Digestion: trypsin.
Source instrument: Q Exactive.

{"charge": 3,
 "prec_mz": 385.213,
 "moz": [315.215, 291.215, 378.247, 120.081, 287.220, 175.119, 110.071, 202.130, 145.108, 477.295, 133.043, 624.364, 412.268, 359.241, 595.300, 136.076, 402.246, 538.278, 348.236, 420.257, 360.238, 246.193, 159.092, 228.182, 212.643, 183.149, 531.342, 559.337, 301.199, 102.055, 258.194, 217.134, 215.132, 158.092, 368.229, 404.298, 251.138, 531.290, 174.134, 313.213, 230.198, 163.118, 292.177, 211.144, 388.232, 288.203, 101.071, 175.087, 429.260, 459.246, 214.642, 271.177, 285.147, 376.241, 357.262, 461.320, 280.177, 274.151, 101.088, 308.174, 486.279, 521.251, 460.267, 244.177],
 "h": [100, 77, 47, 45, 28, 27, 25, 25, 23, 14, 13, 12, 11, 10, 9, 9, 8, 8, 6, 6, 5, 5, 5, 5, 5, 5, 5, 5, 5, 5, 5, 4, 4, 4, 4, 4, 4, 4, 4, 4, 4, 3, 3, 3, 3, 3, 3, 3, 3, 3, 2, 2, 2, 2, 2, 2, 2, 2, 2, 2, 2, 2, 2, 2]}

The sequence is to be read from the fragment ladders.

The uncharged mass of the precursor at m/z 385.213 (3+) is 1152.617 Da.

y series | from C-terminus | start H2O + H+ (19.018):
y1 291.215: +272.197 = K(+144.10)
y2 378.247: +87.032 = S
y3 538.278: +160.031 = C(+57.02)
y4 595.300: +57.022 = G
From the end of the y ladder to the whole peptide (MH+): 558.32 = residues not identified by this step

Reading the b ions from the N-terminus, with a proton (1.007) as the start:
b1 202.130: +201.123 = G with the terminal +144.10
b2 315.215: +113.085 = L/I
b3 412.268: +97.053 = P
b4 559.337: +147.069 = F

Result: [+144.1021]-GLPFGC[+57.0215]SK[+144.1021], 1152.621 Da (calculated). Caveat: nothing in these steps tells L from I.

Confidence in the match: near certain
Ion assignments:
b2 315.22
y1 291.22
y2 378.25
immonium F 120.08
a2 287.22
b1 202.13
tag ion 145.11
immonium C(cam) 133.04
b3 412.27
y4 595.30
y3 538.28
y2-18 360.24
int. LP-28 183.15
a4 531.34
b4 559.34
a1 174.13
int. LP 211.14
y3-17 521.25